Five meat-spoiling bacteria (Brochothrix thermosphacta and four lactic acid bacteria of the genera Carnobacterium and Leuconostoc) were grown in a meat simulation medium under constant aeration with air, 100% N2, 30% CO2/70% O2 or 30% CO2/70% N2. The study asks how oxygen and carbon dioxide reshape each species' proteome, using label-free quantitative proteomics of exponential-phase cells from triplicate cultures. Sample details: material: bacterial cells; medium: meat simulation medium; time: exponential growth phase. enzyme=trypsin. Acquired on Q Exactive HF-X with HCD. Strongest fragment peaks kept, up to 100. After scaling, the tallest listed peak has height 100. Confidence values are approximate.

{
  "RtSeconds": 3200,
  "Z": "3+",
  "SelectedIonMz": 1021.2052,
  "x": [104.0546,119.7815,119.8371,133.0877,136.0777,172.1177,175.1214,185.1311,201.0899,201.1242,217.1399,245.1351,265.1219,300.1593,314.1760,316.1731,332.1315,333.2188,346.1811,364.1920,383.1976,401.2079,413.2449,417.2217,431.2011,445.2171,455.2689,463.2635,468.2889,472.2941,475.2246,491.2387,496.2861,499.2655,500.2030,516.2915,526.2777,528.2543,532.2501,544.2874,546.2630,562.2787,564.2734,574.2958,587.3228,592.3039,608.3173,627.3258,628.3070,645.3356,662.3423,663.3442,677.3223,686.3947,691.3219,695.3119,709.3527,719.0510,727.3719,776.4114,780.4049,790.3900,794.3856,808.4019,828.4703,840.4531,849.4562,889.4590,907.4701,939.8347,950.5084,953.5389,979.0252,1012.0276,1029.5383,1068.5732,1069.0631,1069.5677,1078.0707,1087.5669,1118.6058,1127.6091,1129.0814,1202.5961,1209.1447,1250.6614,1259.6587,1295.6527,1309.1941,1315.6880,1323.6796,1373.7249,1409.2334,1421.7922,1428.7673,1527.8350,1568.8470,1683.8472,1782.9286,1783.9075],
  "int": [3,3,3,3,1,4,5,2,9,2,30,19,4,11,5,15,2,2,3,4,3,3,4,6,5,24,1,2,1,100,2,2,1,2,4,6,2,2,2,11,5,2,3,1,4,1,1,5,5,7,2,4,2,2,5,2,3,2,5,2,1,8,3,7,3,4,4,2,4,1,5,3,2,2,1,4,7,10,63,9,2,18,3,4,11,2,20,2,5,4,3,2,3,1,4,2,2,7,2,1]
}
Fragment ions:
175.12	y1 +R
472.29	y4 +PSL
587.32	y5 +D
686.39	y6 +V
849.46	y7 +Y
950.51	y8 +T
1087.57	y9 +H
1202.60	y10 +D
1315.69	y11 +L
1428.77	y12 +I
1527.84	y13 +V
828.47	y14^2 +K
979.03	y17^2 +GED
1029.54	y18^2 +T
1078.07	y19^2 +P
1127.61	y20^2 +V
1209.14	y21^2 +Y
1259.66	y22^2 +T
1309.19	y23^2 +V
1373.72	y24^2 +E
1409.23	y25^2 +A
245.14	b2 +MI
316.17	b3 +A
445.22	b4 +E
544.29	b5 +V
645.34	b6 +T
808.40	b7 +Y
907.47	b8 +V
1295.65	b23^2
455.27	y4-NH3
1069.06	y19-H2O^2
1118.61	y20-H2O^2
1250.66	y22-H2O^2
526.28	b5-H2O
627.33	b6-H2O
790.39	b7-H2O
889.46	b8-H2O
217.14	a2
417.22	a4
516.29	a5
780.40	a7
185.13	IA internal
201.09	AE internal
201.12	VT internal
265.12	TY internal
300.16	AEV internal
314.18	IAE internal
346.18	VTY-H2O internal
364.19	VTY internal
401.21	AEVT internal
413.24	IAEV internal
463.26	VTYV internal
475.22	YVDP internal
500.20	PTGED internal
104.05	imm(M)
136.08	imm(Y)
1069.57	y19-H2O^2 13C
Candidate peptides:
1. MIAEVTYVPTGEDKVILDHTYVDPSLR	firm
Modified residues: none; Precursor mass error: +15.0 ppm; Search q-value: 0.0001; Species: Carnobacterium divergens; Neutral mass: 3060.594 Da; Stretches of unproven order: M1-I2, G11-D13, P24-L26